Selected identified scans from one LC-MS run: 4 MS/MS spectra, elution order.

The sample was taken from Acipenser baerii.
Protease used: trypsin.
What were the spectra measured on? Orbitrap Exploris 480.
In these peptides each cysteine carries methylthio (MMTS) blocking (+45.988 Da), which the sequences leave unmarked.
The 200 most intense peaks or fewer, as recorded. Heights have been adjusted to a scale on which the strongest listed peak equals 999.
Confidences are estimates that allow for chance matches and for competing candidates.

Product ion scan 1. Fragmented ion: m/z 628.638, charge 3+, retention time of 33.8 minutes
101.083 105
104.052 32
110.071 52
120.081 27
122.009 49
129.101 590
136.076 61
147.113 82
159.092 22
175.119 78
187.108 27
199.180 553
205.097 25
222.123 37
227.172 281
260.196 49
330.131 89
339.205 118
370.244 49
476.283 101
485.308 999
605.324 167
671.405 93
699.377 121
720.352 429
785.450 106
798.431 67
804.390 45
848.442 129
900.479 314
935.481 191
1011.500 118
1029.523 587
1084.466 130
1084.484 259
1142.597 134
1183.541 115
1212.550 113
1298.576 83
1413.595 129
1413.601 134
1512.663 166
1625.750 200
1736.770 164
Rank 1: KQLVDDVCSKDETLSR isolated at M+2
Assignment confidence: secure
Formula: C76H132N22O29S2
Theoretical neutral mass: 1880.8972 Da
Backbone bonds with an ion: 12 of 15
Order not shown by the fragments: K1-Q2, T13-S15
Marked peaks: 120.081: b2-H2O++; 175.119: y1; 330.131: int VDD; 370.244: b3; 476.283: y4; 605.324: y5; 699.377: b6; 720.352: y6; 798.431: b7; 848.442: y7; 935.481: y8; 1084.484: y9; 1183.541: y10; 1298.576: y11; 1413.601: y12; 1512.663: y13; 1625.750: y14; 1736.770: y15-NH3

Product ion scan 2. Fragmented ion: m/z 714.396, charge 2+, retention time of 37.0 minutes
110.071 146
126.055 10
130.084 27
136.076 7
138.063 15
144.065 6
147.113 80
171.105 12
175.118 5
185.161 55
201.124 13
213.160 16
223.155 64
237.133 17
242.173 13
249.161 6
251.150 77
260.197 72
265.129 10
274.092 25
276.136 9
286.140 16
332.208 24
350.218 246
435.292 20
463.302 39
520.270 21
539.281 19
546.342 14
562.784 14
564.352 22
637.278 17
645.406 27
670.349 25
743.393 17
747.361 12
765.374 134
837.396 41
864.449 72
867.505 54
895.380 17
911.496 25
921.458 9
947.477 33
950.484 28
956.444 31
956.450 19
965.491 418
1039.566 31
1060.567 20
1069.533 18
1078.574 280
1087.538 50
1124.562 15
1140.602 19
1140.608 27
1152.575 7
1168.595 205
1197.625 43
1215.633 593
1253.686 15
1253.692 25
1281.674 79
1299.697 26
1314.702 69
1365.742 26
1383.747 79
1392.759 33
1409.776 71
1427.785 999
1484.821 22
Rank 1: LVHITVPEQELK and a sodium ion in place of a proton (+21.982 Da), position not fixed by the fragments
Assignment confidence: probable
Marked peaks: 110.071: H immonium; 130.084: y1-NH3; 147.113: y1; 201.124: int TV; 213.160: b2; 223.155: int HI-CO; 237.133: int VH; 251.150: int HI; 260.197: y2; 350.218: b3; 463.302: b4; 546.342: b5-H2O; 564.352: b5; 645.406: b6-H2O; 747.361: y6-H2O; 765.374: y6; 864.449: y7; 911.496: b8; 947.477: y8-H2O; 965.491: y8; 1060.567: y9-H2O; 1078.574: y9; 1140.602: a10; 1168.595: b10; 1197.625: y10-H2O; 1215.633: y10; 1253.686: a11; 1281.674: b11; 1314.702: y11; 1427.785: parent

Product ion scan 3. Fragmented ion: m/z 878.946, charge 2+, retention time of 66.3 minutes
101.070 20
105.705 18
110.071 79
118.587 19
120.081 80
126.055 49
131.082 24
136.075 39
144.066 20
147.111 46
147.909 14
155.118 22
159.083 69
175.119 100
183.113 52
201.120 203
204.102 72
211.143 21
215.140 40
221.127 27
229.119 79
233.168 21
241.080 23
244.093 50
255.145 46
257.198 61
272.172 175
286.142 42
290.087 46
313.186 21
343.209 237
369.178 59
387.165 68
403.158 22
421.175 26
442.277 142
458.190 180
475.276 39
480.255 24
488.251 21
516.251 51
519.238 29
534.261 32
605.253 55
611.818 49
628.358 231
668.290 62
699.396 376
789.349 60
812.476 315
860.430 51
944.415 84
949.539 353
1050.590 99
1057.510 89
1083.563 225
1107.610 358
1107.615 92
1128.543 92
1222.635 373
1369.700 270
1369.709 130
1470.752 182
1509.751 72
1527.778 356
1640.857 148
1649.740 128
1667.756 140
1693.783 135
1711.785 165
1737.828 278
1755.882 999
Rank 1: DIGTFDGTHLAWVAPR isolated at M+1
Assignment confidence: secure
Formula: C80H118N22O23
Theoretical neutral mass: 1754.8740 Da
Backbone bonds with an ion: 15 of 15
Order not shown by the fragments: none
Marked peaks: 110.071: H immonium; 120.081: F immonium; 175.119: y1; 201.120: a2; 229.119: b2; 255.145: y2-NH3; 272.172: y2; 286.142: b3; 343.209: y3; 369.178: b4-H2O; 421.175: int GTFD; 442.277: y4; 475.276: y8++; 516.251: b5-H2O; 534.261: b5; 611.818: y11++; 628.358: y5; 699.396: y6; 789.349: b8-H2O; 812.476: y7; 944.415: b9; 949.539: y8; 1050.590: y9; 1057.510: b10; 1107.610: y10; 1128.543: b11; 1222.635: y11; 1369.700: y12; 1470.752: y13; 1509.751: y14-H2O; 1527.778: y14; 1640.857: y15; 1755.882: parent

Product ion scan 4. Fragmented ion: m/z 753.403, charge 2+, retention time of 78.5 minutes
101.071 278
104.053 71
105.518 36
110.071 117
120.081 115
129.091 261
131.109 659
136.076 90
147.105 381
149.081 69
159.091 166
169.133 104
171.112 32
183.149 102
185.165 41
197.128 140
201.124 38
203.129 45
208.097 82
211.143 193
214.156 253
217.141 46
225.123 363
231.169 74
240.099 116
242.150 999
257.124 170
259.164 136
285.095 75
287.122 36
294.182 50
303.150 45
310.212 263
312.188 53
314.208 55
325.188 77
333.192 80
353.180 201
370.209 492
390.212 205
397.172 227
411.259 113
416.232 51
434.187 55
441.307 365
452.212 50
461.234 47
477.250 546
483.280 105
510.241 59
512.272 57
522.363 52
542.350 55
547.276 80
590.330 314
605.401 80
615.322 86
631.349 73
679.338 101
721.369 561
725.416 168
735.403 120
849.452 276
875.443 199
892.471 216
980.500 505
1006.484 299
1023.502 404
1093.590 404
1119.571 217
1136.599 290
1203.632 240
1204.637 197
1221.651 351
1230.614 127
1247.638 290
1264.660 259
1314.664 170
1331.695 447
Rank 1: IQQIMK[Carbamyl]MLSGWK
Assignment confidence: probable
Formula: C67H112N18O17S2
Theoretical neutral mass: 1504.7894 Da
Backbone bonds with an ion: 9 of 11
Order not shown by the fragments: I1-Q2, W11-K12
Marked peaks: 101.071: Q immonium; 104.053: M immonium; 159.091: W immonium; 201.124: int LS; 214.156: a2; 225.123: b2-NH3; 242.150: b2; 257.124: int QQ; 303.150: int MK[Carbamyl]; 333.192: y2; 353.180: b3-NH3; 370.209: b3; 390.212: y3; 416.232: int IMK[Carbamyl]; 434.187: int MK[Carbamyl]M; 477.250: y4; 547.276: int IMK[Carbamyl]M; 590.330: y5; 721.369: y6; 875.443: y7-NH3; 892.471: y7; 1006.484: y8-NH3; 1023.502: y8; 1119.571: y9-NH3; 1136.599: y9; 1247.638: y10-NH3; 1264.660: y10